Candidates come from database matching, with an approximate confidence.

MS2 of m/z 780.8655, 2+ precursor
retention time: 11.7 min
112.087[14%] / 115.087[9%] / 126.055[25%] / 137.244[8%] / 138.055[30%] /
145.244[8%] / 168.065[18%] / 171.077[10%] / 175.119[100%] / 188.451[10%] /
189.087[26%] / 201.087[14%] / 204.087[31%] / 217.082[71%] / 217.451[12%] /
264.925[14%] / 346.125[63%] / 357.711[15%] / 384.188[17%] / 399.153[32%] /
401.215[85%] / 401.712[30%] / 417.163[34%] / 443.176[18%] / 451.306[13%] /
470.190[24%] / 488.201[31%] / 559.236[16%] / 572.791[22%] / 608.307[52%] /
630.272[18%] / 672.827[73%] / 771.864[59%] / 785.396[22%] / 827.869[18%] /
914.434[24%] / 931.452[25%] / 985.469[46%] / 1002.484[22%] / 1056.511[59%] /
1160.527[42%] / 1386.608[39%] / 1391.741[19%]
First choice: SEEAAAAESSARPER (0.99)
Mods: none
Formula: C61H101N21O27
Precursor error: -0.7 ppm
Backbone bonds with an ion: 9 of 14
Measured neutral mass: 1559.716 Da
Fragment annotation:
m/z 112.087: imm R-NH3
m/z 175.119: y1
m/z 189.087: a2
m/z 201.087: internal-EA
m/z 217.082: b2
m/z 346.125: b3
m/z 384.188: y3-NH3
m/z 399.153: b4-H2O
m/z 401.215: y3
m/z 401.712: y7(2+)
m/z 417.163: b4
m/z 470.190: b5-H2O
m/z 488.201: b5
m/z 559.236: b6
m/z 572.791: y11(2+)
m/z 608.307: y12(2+)
m/z 630.272: b7
m/z 672.827: y13(2+)
m/z 771.864: precursor-H2O(2+)
m/z 785.396: y7-NH3
m/z 914.434: y8-NH3
m/z 931.452: y8
m/z 985.469: y9-NH3
m/z 1002.484: y9
m/z 1056.511: y10-NH3
m/z 1160.527: b12
m/z 1386.608: b14

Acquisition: Species sampled: Diaphorina citri. Proteins were subjected to digestion with trypsin. The data come from Q Exactive.